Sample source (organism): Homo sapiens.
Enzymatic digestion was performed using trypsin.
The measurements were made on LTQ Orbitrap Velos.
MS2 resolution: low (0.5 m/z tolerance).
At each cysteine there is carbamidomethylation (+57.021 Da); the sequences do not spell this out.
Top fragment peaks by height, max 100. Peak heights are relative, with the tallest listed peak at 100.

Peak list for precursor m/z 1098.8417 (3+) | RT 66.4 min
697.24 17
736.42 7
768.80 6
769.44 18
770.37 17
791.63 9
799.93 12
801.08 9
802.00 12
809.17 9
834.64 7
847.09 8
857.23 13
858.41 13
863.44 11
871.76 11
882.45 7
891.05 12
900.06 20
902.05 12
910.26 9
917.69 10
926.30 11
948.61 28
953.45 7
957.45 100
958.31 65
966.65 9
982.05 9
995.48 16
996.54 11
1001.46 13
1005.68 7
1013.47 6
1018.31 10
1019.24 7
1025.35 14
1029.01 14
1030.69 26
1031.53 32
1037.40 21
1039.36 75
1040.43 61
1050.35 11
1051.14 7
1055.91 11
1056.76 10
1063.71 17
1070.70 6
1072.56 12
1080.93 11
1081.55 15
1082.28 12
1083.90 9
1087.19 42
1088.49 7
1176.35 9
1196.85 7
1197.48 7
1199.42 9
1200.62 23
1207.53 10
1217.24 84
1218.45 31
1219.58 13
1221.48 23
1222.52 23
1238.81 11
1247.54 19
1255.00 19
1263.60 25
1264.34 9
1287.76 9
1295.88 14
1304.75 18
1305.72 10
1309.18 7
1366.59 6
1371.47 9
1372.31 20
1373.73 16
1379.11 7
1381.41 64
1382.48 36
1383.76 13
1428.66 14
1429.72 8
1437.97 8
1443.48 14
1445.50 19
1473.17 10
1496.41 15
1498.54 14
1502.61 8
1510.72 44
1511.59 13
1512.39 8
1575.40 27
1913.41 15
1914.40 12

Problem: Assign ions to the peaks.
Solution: y7 at 882.45; y8 at 995.48; y10 at 1221.48; y11 at 1381.41; y12 at 1496.41; y15(2+) at 926.30; y17(2+) at 1039.36; y18(3+) at 736.42; y19(2+) at 1197.48; y20(2+) at 1247.54; y21(2+) at 1304.75; y23(2+) at 1437.97; b8 at 902.05; b9 at 1088.49; b10 at 1217.24; b12 at 1443.48; b15(2+) at 900.06; b16(2+) at 957.45; b17(2+) at 1037.40; b21(2+) at 1263.60; b23(2+) at 1371.47; b25(2+) at 1510.72; y8 isotope at 996.54; y11 isotope at 1382.48

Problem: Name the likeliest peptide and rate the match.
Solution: GFSEEHNTWEPEKNLDCPELISEFMKK 99%